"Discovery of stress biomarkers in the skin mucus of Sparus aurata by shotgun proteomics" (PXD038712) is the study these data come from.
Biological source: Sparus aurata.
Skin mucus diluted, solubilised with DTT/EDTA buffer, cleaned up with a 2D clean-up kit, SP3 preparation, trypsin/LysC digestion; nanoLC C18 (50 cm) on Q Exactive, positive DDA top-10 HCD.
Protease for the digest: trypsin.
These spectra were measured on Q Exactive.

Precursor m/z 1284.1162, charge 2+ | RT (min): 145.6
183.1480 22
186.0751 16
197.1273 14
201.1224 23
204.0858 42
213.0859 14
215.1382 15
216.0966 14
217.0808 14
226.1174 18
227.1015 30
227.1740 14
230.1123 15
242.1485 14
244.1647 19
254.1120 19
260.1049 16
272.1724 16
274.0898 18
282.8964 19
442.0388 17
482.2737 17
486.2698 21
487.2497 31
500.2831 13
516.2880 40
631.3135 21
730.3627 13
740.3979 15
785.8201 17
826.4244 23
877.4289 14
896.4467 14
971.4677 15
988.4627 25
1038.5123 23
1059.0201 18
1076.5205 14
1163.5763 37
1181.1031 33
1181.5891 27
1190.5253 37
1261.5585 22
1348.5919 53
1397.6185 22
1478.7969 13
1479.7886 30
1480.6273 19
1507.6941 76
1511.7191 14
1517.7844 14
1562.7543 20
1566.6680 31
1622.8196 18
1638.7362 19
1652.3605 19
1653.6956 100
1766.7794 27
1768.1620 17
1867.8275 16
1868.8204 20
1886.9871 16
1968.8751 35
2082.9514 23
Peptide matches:
1. VSLWLTTLSSMSASDELDDNQVR - 0.99
Elemental formula: C108H175N29O41S; Calculated monoisotopic mass: 2566.2221 Da; Error: -1.7 ppm; Bonds covered: 12 of 22; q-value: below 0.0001; Protein match: Vacuolar protein sorting-associated protein 28 homolog (VPS28, A0A671UEM2); Location: 181-203; Order not shown by the fragments: V1-W4, S10-M11, S14-D15, E16-D18, N20-R23
Assignments: b(4) at 486.2698 | SLWL internal at 500.2831 | y(4) at 516.2880 | y(5) at 631.3135 | y(8) at 988.4627 | y(10) at 1190.5253 | y(11) at 1261.5585 | y(12) at 1348.5919 | y(14) at 1566.6680 | y(15) at 1653.6956 | y(16) at 1766.7794 | y(17) at 1867.8275 | y(17) iso1 at 1868.8204 | y(18) at 1968.8751